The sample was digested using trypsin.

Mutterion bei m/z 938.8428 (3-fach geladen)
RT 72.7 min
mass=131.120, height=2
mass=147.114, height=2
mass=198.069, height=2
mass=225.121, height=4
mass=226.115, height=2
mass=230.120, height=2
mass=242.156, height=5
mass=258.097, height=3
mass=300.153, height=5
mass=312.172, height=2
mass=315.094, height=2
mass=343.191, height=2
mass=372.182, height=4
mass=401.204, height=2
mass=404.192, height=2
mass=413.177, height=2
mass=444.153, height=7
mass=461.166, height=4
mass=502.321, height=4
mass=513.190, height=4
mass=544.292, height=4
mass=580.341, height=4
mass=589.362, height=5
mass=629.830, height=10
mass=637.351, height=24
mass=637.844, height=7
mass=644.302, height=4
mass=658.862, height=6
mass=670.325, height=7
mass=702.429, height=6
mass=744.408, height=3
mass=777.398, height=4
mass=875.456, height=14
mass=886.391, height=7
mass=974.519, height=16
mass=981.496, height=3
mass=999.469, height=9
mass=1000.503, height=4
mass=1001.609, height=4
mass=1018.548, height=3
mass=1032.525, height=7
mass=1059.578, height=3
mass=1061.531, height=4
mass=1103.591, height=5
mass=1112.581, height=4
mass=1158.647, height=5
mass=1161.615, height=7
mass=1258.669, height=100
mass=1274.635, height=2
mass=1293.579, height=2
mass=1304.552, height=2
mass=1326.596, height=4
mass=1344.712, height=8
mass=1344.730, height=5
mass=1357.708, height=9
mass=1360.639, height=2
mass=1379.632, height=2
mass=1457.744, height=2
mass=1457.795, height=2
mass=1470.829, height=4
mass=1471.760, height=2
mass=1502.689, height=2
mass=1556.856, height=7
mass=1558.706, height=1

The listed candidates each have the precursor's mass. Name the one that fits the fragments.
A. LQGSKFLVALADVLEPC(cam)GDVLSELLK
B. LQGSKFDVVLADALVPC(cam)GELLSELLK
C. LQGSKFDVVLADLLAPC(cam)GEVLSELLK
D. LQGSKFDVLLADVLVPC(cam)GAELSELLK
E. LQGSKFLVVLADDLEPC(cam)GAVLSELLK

Answer: B

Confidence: very high
Fragment ions: y11 = 1258.669; b12^2+ = 637.351; b9 = 974.519; b8 = 875.456; y11^2+ = 629.830; y12 = 1357.708; b13 = 1344.712; y10 = 1161.615; b15 = 1556.856; int PC(cam)GE = 444.153; int PC(cam)GELL = 670.325; b12^2+ 13C = 637.844; y6 = 702.429; b2 = 242.156; int LAD = 300.153; y5 = 589.362; b11 = 1158.647; b2-17 = 225.121; y4 = 502.321; b10^2+ = 544.292; b19^2+ = 1000.503; y9 = 1001.609; y13 = 1470.829; b14 = 1457.795; y1 = 147.114